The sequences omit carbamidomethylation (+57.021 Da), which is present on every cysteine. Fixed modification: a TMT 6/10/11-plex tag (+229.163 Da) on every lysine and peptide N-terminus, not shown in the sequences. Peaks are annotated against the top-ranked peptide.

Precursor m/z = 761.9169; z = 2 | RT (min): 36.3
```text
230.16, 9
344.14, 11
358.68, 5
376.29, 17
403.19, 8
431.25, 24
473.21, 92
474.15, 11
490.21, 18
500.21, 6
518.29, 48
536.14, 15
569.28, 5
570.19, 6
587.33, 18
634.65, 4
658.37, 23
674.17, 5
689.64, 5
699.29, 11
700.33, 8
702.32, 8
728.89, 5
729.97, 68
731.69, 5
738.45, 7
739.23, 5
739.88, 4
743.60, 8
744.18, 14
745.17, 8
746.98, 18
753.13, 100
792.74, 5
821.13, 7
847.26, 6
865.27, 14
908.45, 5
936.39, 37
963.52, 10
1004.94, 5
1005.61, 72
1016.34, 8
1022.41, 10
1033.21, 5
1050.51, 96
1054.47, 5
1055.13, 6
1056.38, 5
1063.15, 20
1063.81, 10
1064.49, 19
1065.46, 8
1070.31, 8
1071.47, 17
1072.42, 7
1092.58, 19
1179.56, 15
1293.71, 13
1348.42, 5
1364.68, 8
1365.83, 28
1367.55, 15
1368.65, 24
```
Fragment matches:
mz,ion
376.29,y1 +K
473.21,y2 +P
587.33,y3 +N
658.37,y4 +A
1005.61,y7 +PSY
1092.58,y8 +S
1179.56,y9 +S
344.14,b1 +N
431.25,b2 +S
518.29,b3 +S
702.32,b5 +PS
865.27,b6 +Y
936.39,b7 +A
1050.51,b8 +N
569.28,y3-18
500.21,b3-18
847.26,b6-18
403.19,a2
490.21,a3
753.13,prec-18^2
474.15,y2 iso1
What it could be:
1. NSSPSYANPK - near certain, 99%
Modified residues: only the fixed ones | Bond coverage: 8 of 9 | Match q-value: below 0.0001 | Source protein: Raftlin-2 (Rftn2, Q8CHX7) | Neutral mass: 1521.819 Da | Residues whose order the peaks leave open: P4-S5

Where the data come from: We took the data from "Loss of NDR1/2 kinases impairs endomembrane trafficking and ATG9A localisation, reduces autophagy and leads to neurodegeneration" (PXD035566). The sample was sourced from Mus musculus. Recorded for this sample: strain: C57BL/6J background; material: hippocampus; time: postnatal day 20; extract: total proteome (phospho-enrichment flow-through), high-pH reversed-phase fraction; tmt mix: 5 control and 5 Ndr1/2 double knockout hippocampi; fraction: high-pH fraction 4. The proteins were cleaved with trypsin. Data were collected with CID fragmentation on Orbitrap Eclipse. Fragment tolerance: 0.5 m/z.